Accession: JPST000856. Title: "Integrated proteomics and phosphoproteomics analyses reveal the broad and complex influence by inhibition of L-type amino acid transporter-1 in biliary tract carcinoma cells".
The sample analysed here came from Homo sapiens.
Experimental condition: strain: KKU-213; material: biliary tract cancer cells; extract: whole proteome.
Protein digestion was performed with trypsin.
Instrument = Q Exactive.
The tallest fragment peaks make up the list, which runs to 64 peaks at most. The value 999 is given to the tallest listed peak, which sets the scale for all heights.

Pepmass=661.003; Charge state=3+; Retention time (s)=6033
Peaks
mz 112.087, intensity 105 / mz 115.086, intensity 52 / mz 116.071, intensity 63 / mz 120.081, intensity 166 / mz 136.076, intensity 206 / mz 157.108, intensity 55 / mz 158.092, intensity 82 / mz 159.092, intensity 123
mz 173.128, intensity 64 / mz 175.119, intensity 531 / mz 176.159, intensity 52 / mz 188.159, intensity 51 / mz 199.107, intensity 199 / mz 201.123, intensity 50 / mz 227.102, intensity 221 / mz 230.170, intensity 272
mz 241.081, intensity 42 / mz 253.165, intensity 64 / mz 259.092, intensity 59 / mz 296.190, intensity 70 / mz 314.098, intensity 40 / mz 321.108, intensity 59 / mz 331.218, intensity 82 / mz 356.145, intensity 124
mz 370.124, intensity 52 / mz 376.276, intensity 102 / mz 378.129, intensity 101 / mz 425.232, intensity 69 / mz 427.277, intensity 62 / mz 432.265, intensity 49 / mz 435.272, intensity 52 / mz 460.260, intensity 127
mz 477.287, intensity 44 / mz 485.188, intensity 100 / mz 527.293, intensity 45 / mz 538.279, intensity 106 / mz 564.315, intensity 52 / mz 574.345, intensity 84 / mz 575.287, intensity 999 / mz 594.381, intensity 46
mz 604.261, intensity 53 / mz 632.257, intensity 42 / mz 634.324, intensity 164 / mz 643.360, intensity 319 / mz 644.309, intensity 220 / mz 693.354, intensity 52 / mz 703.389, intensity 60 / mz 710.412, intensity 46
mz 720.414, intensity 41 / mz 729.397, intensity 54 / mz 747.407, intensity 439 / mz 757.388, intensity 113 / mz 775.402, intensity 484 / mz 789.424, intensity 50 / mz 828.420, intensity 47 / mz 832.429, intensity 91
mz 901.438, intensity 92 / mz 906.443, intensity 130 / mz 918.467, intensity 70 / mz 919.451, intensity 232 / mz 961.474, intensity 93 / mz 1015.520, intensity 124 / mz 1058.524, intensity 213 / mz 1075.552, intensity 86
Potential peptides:
  (+229.16)-TEDSLMPEEEFLRR (prob. 99%)
Mods: a TMT 6/10/11-plex tag on the N-terminus
Formula: C82[13C]4H138N21[15N]O29S
Theoretical neutral mass: 1979.9825 Da
Protein's organism: Homo sapiens
Order not fixed by the main ion series: S4-L5, P7-E8, F11-R13
Matched peaks: 575.287 b3 | 175.119 y1 | 775.402 b5 | 747.407 a5 | 230.170 cleaved tag | 227.102 int(PE) | 644.309 b4-H2O | 1058.524 y8-NH3 | 199.107 int(PE-CO) | 120.081 Imm-F | 906.443 b6 | 460.260 b2 | 356.145 int(PEE) | 757.388 b5-H2O | 538.279 y8++ | 112.087 Imm-R-NH3 | 485.188 int(PEEE) | 961.474 y7-NH3 | 832.429 y6-NH3 | 1075.552 y8 | 574.345 y4-NH3 | 331.218 b1 | 158.092 y1-NH3 | 296.190 y4++ | 425.232 y6++ | 173.128 int(SL-CO) | 427.277 y3-NH3 | 703.389 y5-NH3 | 259.092 int(EE) | 157.108 y1-H2O | 201.123 int(SL) | 432.265 a2 | 632.257 int(PEEEF) | 241.081 int(EE-H2O) | 720.414 y5